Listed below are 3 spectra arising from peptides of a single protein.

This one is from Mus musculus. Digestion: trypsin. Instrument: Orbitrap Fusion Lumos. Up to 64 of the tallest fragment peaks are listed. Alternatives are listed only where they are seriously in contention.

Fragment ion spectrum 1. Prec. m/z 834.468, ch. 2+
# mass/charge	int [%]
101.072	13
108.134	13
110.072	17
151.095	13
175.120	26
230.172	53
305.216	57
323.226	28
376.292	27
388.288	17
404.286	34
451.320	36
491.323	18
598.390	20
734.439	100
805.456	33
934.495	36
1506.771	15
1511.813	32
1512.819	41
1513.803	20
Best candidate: [TMTpro]-VSWQEPGEK[TMTpro] 99%
Fragment annotation: immonium Q (101.072), cleaved tag (305.216), a1 (376.292), b1 (404.286), y1 (451.320), b2 (491.323), y4 (734.439), b4 (805.456), b5 (934.495)

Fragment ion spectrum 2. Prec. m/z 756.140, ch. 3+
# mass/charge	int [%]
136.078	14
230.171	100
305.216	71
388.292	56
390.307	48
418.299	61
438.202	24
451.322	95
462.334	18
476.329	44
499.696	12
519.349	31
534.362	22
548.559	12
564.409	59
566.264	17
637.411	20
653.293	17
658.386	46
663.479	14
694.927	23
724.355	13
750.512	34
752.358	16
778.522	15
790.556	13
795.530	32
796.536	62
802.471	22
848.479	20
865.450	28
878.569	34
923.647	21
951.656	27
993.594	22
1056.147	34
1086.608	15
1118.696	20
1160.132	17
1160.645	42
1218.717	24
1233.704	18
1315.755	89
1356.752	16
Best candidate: [TMTpro]-ITK[TMTpro]PPQDQSVIK[TMTpro] 99%
Fragment annotation: cleaved tag (305.216), a1 (390.307), b1 (418.299), int(PPQD) (438.202), y1 (451.322), b3 2+ (476.329), b2 (519.349), int(TK[TMTpro]) (534.362), y2 (564.409), int(PPQDQ) (566.264), b6 2+ (637.411), int(PPQDQS) (653.293), y9 2+ (658.386), y3 (663.479), b7 2+ (694.927), y4 (750.512), b9 2+ (802.471), y5 (878.569), a3 (923.647), b3 (951.656), y6 (993.594), y8 (1218.717), y9 (1315.755)

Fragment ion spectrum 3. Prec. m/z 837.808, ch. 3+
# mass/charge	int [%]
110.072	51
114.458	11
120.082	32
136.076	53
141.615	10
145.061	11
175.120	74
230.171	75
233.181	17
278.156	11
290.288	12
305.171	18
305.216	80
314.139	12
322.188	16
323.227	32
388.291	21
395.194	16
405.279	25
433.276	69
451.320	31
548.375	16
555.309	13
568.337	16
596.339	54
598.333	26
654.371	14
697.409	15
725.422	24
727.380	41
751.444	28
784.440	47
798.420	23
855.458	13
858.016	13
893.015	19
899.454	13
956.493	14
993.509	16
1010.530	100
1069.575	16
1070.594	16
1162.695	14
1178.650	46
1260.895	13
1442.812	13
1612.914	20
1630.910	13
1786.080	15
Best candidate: [TMTpro]-QYMATGLK[TMTpro]PESVYLFR 99%
Fragment annotation: immonium F (120.082), immonium Y (136.076), y1 (175.120), cleaved tag (305.216), int(PES) (314.139), y2 (322.188), a1 (405.279), b1 (433.276), a2 (568.337), b2 (596.339), y4 (598.333), y5 (697.409), b3 (727.380), b8 2+ (751.444), y6 (784.440), b4 (798.420), y13 2+ (893.015), b5 (899.454), b6 (956.493), y8-NH3 (993.509), y8 (1010.530), b7 (1069.575)

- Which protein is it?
  Protein sidekick-2 (Sdk2, Q6V4S5).